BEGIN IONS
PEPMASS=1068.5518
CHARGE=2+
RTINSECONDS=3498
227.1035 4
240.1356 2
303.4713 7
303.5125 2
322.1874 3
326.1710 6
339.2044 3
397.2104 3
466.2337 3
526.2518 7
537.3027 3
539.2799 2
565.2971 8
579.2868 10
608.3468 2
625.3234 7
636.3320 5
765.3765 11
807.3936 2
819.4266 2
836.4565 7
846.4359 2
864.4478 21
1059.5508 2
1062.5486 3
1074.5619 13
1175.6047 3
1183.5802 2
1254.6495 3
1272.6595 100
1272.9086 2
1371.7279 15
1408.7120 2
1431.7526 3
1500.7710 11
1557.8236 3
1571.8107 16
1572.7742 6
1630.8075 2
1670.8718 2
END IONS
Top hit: (pyro)-QKPEVAEVPTPGILDAGEFR - high
Calculated mass: 2135.0899 Da | Precursor error: -0.4 ppm | Intensity explained: 89% | Cleavages seen: 11 of 19 | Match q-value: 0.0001
Identified fragments: internal-PE at 227.1035; b2 at 240.1356; y2 at 322.1874; internal-PEV at 326.1710; internal-PEVA at 397.2104; b4 at 466.2337; internal-PEVAE at 526.2518; a5 at 537.3027; b5 at 565.2971; y5 at 579.2868; internal-PEVAEV at 625.3234; b6 at 636.3320; b7 at 765.3765; y7 at 807.3936; a8 at 836.4565; b8-18 at 846.4359; b8 at 864.4478; precursor-18^2+ at 1059.5508; b10 at 1062.5486; y10 at 1074.5619; y11 at 1175.6047; y12-18 at 1254.6495; y12 at 1272.6595; y13 at 1371.7279; y14 at 1500.7710; b15 at 1557.8236; y15 at 1571.8107; y16 at 1670.8718

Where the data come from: Species of origin: Drosophila melanogaster. Cells were separated with a subcellular protein fractionation kit with an adapted MNase step, then digested by iST with SP3. Peptides were run on nanoLC C18 with a 50-min gradient and DDA on a Q Exactive HF or Orbitrap Exploris 480. Sample details: material: cultured cells; medium: Schneider's Drosophila medium; time: 48 h. The digest was prepared with trypsin. Setup: Q Exactive HF, HCD.